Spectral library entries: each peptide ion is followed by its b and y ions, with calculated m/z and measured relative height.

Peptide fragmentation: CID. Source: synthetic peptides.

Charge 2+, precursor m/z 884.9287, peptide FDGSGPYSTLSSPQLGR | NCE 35
345.224; 10 <y3>
407.156; 2 <b4>
429.246; 1 <y8++>
464.178; 3 <b5>
473.283; 3 <y4>
523.285; 2 <y10++>
570.336; 100 <y5>
653.344; 11 <y12++>
657.368; 70 <y6>
681.854; 13 <y13++>
724.294; 9 <b7>
725.370; 6 <y14++>
744.400; 98 <y7>
753.881; 18 <y15++>
811.326; 9 <b8>
857.484; 51 <y8>
912.373; 4 <b9>
958.532; 46 <y9>
1025.457; 17 <b10>
1045.564; 49 <y10>
1112.490; 10 <b11>
1199.521; 15 <b12>
1208.627; 4 <y11>
1296.574; 2 <b13>
1305.680; 20 <y12>
1362.701; 12 <y13>
1424.633; 8 <b14>
1449.733; 1 <y14>
1506.755; 1 <y15>
1537.717; 7 <b15>
1594.738; 4 <b16>

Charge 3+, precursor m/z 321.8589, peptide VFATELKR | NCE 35
175.119; 5 <y1>
208.653; 9 <y3++>
247.144; 15 <b2>
303.214; 1 <y2>
359.216; 100 <y6++>
416.298; 2 <y3>
432.751; 94 <y7++>

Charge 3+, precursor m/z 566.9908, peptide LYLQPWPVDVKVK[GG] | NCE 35
244.663; 1 <y3++>
261.156; 3 <y1>
277.155; 37 <b2>
294.197; 3 <y4++>
351.711; 7 <y5++>
360.224; 4 <y2>
390.239; 21 <b3>
401.245; 18 <y6++>
488.319; 16 <y3>
518.297; 64 <b4>
542.811; 9 <y8++>
587.388; 15 <y4>
591.338; 100 <y9++>
615.350; 7 <b5>
655.367; 19 <y10++>
670.374; 3 <b11++>
702.414; 81 <y5>
711.909; 99 <y11++>
719.908; 3 <b12++>
793.440; 12 <y12++>
801.483; 52 <y6>
898.536; 55 <y7>
997.551; 3 <b8>
1112.578; 3 <b9>
1181.668; 1 <y9>

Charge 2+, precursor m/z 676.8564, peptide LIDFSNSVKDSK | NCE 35
227.175; 8 <b2>
234.145; 34 <y2>
332.187; 2 <y6++>
342.202; 21 <b3>
349.172; 14 <y3>
432.725; 2 <y8++>
477.267; 13 <y4>
489.271; 4 <b4>
502.774; 1 <b9++>
506.259; 28 <y9++>
560.288; 1 <b10++>
563.772; 97 <y10++>
576.303; 12 <b5>
603.804; 3 <b11++>
620.314; 26 <y11++>
663.367; 11 <y6>
690.346; 1 <b6>
777.378; 20 <b7>
864.442; 45 <y8>
876.446; 7 <b8>
1004.541; 2 <b9>
1011.511; 32 <y9>
1119.568; 100 <b10>
1126.537; 72 <y10>
1206.600; 13 <b11>

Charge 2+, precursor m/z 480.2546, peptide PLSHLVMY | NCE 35
182.081; 31 <y1>
211.144; 3 <b2>
274.663; 4 <b5++>
313.122; 64 <y2>
324.197; 45 <b6++>
389.718; 60 <b7++>
412.190; 4 <y3>
435.235; 6 <b4>
525.274; 1 <y4>
548.319; 22 <b5>
647.388; 100 <b6>
749.365; 6 <y6>
778.428; 57 <b7>

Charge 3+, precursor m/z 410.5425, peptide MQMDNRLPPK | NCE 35
147.113; 1 <y1>
227.655; 2 <y4++>
244.166; 2 <y2>
260.106; 14 <b2>
341.218; 5 <y3>
362.727; 64 <y6++>
388.663; 6 <b6++>
391.147; 7 <b3>
420.240; 4 <y7++>
445.205; 3 <b7++>
454.302; 1 <y4>
485.761; 100 <y8++>
493.731; 7 <b8++>
506.174; 16 <b4>
542.257; 7 <b9++>
549.790; 35 <y9++>
724.446; 2 <y6>

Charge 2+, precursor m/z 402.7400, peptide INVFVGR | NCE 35
175.119; 8 <y1>
228.134; 75 <b2>
232.140; 13 <y2>
289.176; 5 <y5++>
327.203; 41 <b3>
331.209; 36 <y3>
346.198; 3 <y6++>
474.271; 5 <b4>
478.277; 92 <y4>
573.340; 4 <b5>
577.346; 100 <y5>
691.389; 15 <y6>

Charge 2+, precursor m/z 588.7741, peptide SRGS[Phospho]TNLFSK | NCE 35
234.145; 13 <y2>
244.140; 4 <b2>
285.108; 1 <b5++>
301.162; 2 <b3>
355.198; 2 <y6++>
381.213; 13 <y3>
398.671; 1 <b7++>
438.697; 1 <y7++>
467.208; 3 <y8++>
468.160; 2 <b4>
472.205; 3 <b8++>
494.297; 100 <y4>
515.721; 5 <b9++>
545.258; 5 <y9++>
569.208; 4 <b5>
608.340; 4 <y5>
683.251; 4 <b6>
709.388; 12 <y6>
796.335; 10 <b7>
876.386; 1 <y7>
933.408; 4 <y8>
943.403; 13 <b8>
1030.435; 3 <b9>

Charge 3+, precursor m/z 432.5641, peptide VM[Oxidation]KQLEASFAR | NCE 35
175.119; 3 <y1>
197.116; 2 <y3++>
240.632; 7 <y4++>
246.156; 18 <y2>
247.111; 12 <b2>
252.136; 1 <b4++>
276.150; 9 <y5++>
308.678; 10 <b5++>
340.672; 1 <y6++>
373.199; 29 <b6++>
375.206; 4 <b3>
393.224; 35 <y3>
397.214; 4 <y7++>
408.718; 34 <b7++>
452.234; 8 <b8++>
480.257; 66 <y4>
503.265; 7 <b4>
525.291; 58 <y9++>
525.768; 37 <b9++>
551.294; 100 <y5>
598.808; 51 <y10++>
616.349; 8 <b5>
680.336; 17 <y6>
745.391; 7 <b6>
793.420; 2 <y7>
816.428; 2 <b7>
921.479; 3 <y8>